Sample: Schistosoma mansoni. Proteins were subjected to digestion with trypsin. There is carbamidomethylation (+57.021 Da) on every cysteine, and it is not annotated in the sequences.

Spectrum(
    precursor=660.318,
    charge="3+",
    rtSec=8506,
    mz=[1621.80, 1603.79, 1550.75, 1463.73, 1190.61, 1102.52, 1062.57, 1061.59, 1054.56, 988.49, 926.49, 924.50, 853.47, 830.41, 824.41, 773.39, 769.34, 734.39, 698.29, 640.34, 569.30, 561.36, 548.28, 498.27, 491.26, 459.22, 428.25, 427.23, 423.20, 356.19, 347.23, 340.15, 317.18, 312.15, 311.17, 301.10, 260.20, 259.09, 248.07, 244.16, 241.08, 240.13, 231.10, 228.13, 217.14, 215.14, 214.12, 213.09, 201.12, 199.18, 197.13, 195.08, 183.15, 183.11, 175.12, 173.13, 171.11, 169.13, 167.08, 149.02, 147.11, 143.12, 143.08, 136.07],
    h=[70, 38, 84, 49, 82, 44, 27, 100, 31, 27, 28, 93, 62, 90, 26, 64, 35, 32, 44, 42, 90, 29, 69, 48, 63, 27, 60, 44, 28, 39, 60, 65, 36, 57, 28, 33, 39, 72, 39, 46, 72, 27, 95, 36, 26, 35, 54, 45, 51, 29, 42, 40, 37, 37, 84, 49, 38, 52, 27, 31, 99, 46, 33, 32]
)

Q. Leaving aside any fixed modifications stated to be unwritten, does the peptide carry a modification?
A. Negative.

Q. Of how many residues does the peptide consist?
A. Number of residues: 17.

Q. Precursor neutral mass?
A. Take the m/z, subtract 1.00728, multiply what remains by 3, and you get 1977.932 Da.

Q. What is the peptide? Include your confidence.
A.
1) EEVASCIEHAYETLSLK 0.99

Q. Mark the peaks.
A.
| m/z | ion |
|---|---|
| 147.11 | y1 +K |
| 260.20 | y2 +L |
| 347.23 | y3 +S |
| 561.36 | y5 +TL |
| 853.47 | y7 +YE |
| 924.50 | y8 +A |
| 1190.61 | y10 +EH |
| 1463.73 | y12 +CI |
| 1550.75 | y13 +S |
| 1621.80 | y14 +A |
| 259.09 | b2 +EE |
| 1603.79 | y14-H2O |
| 241.08 | b2-H2O |
| 340.15 | b3-H2O |
| 231.10 | a2 |

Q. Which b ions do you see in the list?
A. b2.

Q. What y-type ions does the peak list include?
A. y1, y2, y3, y5, y7, y8, y10, y12, y13 and y14.

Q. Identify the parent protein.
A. 26S proteasome non-ATPase regulatory subunit 8 (G4M1T7), residues 186 to 202.